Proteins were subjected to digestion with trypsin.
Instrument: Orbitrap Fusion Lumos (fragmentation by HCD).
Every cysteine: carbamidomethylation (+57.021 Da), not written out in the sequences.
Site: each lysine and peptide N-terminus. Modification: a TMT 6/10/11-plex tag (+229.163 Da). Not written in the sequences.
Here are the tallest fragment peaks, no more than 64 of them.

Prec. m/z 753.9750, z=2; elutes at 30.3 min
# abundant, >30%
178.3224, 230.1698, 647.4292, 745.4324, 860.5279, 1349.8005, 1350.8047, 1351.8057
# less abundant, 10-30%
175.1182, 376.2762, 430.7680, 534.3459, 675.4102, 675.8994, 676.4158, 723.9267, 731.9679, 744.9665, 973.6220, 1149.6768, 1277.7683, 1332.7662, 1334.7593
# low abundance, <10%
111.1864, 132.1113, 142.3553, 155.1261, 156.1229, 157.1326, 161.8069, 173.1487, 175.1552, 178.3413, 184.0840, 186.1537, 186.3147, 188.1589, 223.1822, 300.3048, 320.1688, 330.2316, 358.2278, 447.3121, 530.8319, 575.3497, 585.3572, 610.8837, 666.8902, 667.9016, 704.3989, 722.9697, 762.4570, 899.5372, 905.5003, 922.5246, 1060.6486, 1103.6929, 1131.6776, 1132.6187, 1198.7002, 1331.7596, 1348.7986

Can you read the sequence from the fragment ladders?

The precursor appears at m/z 753.9750 with charge 2+; its neutral mass is 1505.935 Da.

y-ion ladder, read starting at the C-terminus, from H2O plus a proton (19.018):
y1 376.2762: +357.2584 = K(+229.16)
y2 447.3121: +71.0359 = A
y3 534.3459: +87.0338 = S
y4 647.4292: +113.0833 = L/I
y5 762.4570: +115.0278 = D
From the last y ion up to MH+: 744.49 = an unassigned stretch

Reading from the N-terminal end, the b series starts at a proton (1.007):
b ion 860.5279: +859.5206 = an unassigned stretch
b ion 973.6220: +113.0941 = L/I
b ion 1060.6486: +87.0266 = S
b ion 1131.6776: +71.0290 = A
Interval from the last b ion to the full peptide (MH+ less H2O): 357.25 = K(+229.16)

That gives (744.49 Da)DLSAK; these steps do not settle the rest. L = Leu or Ile.

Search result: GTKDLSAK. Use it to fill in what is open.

744.49 Da is [+229.1629]-GTK[+229.1629], whose residues add up to 744.490.
Whole peptide: calculated 1505.939 Da, measured 1505.935.

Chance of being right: 99%
Fragment ions: 230.1698 is tag ion | 376.2762 is y(1) | 430.7680 is b(4)^2 | 447.3121 is y(2) | 530.8319 is b(6)^2 | 534.3459 is y(3) | 610.8837 is y(7)^2 | 647.4292 is y(4) | 744.9665 is p-18^2 | 745.4324 is y(5)-17 | 762.4570 is y(5) | 860.5279 is b(4) | 973.6220 is b(5) | 1060.6486 is b(6) | 1131.6776 is b(7)